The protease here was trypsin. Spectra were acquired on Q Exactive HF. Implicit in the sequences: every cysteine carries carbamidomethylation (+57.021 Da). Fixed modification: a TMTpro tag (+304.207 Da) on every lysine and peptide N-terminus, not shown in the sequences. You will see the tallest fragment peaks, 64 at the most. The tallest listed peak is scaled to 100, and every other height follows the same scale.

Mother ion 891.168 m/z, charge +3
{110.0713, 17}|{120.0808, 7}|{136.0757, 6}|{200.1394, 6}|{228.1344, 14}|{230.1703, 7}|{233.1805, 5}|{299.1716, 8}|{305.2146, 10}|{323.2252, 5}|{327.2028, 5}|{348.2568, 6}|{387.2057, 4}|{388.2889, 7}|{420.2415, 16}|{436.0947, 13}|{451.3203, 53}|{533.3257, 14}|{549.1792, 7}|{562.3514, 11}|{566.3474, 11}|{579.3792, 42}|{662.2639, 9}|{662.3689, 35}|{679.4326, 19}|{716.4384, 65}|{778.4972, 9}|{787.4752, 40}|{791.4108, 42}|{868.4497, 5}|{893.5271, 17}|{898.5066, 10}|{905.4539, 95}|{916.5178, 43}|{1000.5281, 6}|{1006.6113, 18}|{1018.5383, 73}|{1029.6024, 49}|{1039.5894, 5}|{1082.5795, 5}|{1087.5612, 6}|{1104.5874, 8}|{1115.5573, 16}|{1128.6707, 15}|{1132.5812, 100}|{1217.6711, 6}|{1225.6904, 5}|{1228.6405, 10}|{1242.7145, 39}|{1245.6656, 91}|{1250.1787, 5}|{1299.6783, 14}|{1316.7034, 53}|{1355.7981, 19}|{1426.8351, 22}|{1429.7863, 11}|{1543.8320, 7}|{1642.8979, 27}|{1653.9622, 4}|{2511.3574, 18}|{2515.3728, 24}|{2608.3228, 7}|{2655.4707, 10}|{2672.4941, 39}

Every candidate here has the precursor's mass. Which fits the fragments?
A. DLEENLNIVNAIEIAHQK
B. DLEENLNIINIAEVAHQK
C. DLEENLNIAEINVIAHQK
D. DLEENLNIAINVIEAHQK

D, namely DLEENLNIAINVIEAHQK. Matched b and y fragment ions: 16 for A, 14 for B, 16 for C and 23 for D.

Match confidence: 0.99
Annotation:
110.0713	imm H
200.1394	internal NL-28
228.1344	internal NL
299.1716	internal NIA
305.2146	tag ion
327.2028	internal INV
420.2415	b1
451.3203	y1
533.3257	b2
562.3514	y2-17
579.3792	y2
662.3689	b3
716.4384	y3
787.4752	y4
791.4108	b4
898.5066	y5-18
905.4539	b5
916.5178	y5
1000.5281	b6-18
1018.5383	b6
1029.6024	y6
1104.5874	a7
1115.5573	b7-17
1128.6707	y7
1132.5812	b7
1217.6711	a8
1225.6904	y8-17
1228.6405	b8-17
1242.7145	y8
1245.6656	b8
1299.6783	b9-17
1316.7034	b9
1355.7981	y9
1426.8351	y10
1429.7863	b10
1543.8320	b11
1642.8979	b12
1653.9622	y12